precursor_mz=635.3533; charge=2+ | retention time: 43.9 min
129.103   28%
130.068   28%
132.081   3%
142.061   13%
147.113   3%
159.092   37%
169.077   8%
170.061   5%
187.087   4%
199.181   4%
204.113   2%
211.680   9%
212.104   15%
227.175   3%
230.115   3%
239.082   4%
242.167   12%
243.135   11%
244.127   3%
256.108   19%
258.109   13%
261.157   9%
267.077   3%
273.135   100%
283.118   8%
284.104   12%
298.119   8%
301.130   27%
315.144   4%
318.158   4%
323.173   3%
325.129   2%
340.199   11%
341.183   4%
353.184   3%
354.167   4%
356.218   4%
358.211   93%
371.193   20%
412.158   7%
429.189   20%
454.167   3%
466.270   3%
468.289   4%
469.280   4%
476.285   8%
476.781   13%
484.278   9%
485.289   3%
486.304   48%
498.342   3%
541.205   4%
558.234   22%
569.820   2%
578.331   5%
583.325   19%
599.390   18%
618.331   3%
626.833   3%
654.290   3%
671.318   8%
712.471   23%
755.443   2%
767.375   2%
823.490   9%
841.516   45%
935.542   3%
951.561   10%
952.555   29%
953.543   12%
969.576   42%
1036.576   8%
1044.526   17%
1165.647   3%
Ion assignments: 147.11 y1 +K | 261.16 y2 +N | 358.21 y3 +P | 486.30 y4 +K | 599.39 y5 +I | 712.47 y6 +L | 841.52 y7 +E | 969.58 y8 +Q | 485.29 y8 2+ | 578.33 y9 2+ +W | 301.13 b2 +NW | 429.19 b3 +Q | 558.23 b4 +E | 671.32 b5 +L | 129.10 y1-H2O | 244.13 y2-NH3 | 340.20 y3-H2O | 341.18 y3-NH3 | 469.28 y4-NH3 | 951.56 y8-H2O | 952.56 y8-NH3 | 476.29 y8-H2O 2+ | 476.78 y8-NH3 2+ | 569.82 y9-NH3 2+ | 283.12 b2-H2O | 284.10 b2-NH3 | 412.16 b3-NH3 | 541.21 b4-NH3 | 654.29 b5-NH3 | 767.38 b6-NH3 | 273.14 a2 | 199.18 int(LI-CO) | 212.10 int(PN) | 227.18 int(LI) | 230.12 int(QE-CO) | 243.14 int(EL) | 258.11 int(QE) | 315.14 int(WQ) | 353.18 int(QEL-H2O) | 356.22 int(ELI) | 371.19 int(QEL) | 484.28 int(QELI) | 159.09 immonium W
Best match: NWQELIKPNK (confident)
Calculated monoisotopic mass: 1268.6877 Da
Explained intensity: 77%
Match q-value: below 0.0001
Organism: Brucella abortus

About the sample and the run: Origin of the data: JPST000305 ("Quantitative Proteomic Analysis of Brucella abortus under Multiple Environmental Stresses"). In terms of species, the sample is from Brucella abortus. Conditions of this sample: strain: 104-M; material: cells. Digest: trypsin. Spectra were acquired on Q Exactive.